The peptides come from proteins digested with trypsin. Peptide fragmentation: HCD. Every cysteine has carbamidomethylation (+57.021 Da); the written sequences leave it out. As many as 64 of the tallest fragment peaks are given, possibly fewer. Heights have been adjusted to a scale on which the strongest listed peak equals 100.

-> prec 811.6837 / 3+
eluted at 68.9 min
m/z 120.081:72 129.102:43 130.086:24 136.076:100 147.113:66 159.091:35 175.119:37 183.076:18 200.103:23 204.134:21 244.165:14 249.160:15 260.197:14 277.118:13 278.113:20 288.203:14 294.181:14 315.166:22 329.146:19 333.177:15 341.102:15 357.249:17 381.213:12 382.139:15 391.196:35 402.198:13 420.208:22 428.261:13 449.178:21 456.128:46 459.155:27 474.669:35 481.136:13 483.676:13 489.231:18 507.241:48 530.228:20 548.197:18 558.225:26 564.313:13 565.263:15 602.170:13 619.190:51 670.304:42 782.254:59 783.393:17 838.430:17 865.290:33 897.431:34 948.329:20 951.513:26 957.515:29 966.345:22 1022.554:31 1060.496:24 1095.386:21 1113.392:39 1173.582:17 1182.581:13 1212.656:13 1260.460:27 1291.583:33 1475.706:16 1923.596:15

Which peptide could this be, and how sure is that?
#1 (carb)-CHDYYTTEFLYNLYSSEGK (near certain)

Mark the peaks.
Imm-F 120.08 | y1-H2O 129.10 | y1-NH3 130.09 | Imm-Y 136.08 | y1 147.11 | y2 204.13 | internal-EF 277.12 | internal-YN 278.11 | y3-H2O 315.17 | y3 333.18 | b2 341.10 | internal-LYN 391.20 | y4-H2O 402.20 | y4 420.21 | b3 456.13 | b7-H2O++ 483.68 | y5-H2O 489.23 | y5 507.24 | b8-H2O++ 548.20 | b4 619.19 | y6 670.30 | b5 782.25 | y7 783.39 | b6-H2O 865.29 | y8 897.43 | b7-H2O 966.35 | y9 1060.50 | b8-H2O 1095.39 | b8 1113.39 | y10 1173.58 | b9 1260.46

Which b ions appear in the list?
b2, b3, b4, b5, b8 and b9.

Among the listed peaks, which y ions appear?
y1, y2, y3, y4, y5, y6, y7, y8, y9 and y10.

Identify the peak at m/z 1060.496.
For m/z 1060.496, the assignment is y9: the last 9 residues (YNLYSSEGK), charge 1+.

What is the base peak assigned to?
m/z 136.076 is labelled Imm-Y, which refers to the immonium ion of tyrosine.